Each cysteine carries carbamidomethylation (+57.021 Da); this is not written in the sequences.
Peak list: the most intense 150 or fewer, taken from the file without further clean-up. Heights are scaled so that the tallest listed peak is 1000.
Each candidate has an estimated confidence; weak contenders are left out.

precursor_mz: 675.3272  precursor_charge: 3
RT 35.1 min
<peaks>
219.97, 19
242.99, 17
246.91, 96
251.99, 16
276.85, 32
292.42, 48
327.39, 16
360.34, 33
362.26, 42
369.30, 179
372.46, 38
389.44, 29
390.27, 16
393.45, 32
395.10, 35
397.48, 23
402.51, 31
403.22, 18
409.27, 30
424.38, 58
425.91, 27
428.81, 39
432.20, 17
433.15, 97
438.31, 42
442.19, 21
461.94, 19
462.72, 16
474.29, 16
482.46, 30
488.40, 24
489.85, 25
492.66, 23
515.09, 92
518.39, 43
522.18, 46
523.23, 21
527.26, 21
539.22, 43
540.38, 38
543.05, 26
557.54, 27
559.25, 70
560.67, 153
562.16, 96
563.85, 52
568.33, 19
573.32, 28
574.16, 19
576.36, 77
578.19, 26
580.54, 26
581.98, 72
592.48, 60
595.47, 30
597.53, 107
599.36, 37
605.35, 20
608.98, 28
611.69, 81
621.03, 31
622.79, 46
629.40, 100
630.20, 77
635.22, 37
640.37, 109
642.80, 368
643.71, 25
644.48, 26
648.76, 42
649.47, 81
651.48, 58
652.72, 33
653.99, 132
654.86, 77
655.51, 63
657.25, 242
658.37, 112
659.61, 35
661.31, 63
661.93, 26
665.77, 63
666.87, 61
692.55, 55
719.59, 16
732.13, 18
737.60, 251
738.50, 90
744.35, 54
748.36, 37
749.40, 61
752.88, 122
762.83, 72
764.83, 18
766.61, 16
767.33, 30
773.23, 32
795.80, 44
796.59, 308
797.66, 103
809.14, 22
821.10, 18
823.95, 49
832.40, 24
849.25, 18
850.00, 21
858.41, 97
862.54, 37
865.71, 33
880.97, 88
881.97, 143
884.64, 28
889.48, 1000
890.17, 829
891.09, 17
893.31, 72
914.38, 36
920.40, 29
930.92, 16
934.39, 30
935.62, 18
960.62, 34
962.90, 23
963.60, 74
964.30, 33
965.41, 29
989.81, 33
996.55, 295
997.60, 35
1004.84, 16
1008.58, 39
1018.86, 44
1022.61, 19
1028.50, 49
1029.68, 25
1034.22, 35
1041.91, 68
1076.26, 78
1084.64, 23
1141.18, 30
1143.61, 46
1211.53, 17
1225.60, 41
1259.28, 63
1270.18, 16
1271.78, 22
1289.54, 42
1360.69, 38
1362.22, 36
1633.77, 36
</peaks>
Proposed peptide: VM(+15.99)WSFVDDYQPSAVVHK, 99%
Molecular formula: C93H134N22O27S
Precursor mass error: +4.4 ppm
Intensity explained: 33%
Precursor neutral mass: 2022.960 Da
Peak annotations: 246.91 = b(2), 369.30 = y(7)++, 433.15 = b(3) or y(8)++, 515.09 = y(9)++, 640.37 = y(6), 642.80 = y(16)+++, 737.60 = y(7), 738.50 = y(7) iso1, 748.36 = b(6)-H2O, 752.88 = y(13)++, 796.59 = y(14)++, 889.48 = y(15)++, 996.55 = b(8), 997.60 = b(8) iso1, 1028.50 = y(9), 1029.68 = y(9) iso1, 1143.61 = y(10)

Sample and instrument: Derived from Trypanosoma brucei. The sample: material: cell lysate; treatment: affinity pull-down with TbUMSBP2 bait; extract: high-salt eluate, SDS-PAGE gel band, tryptic digest. Protease used: trypsin. Setup: LTQ Orbitrap, CID. Fragment masses are of low resolution, good to about 0.5 m/z.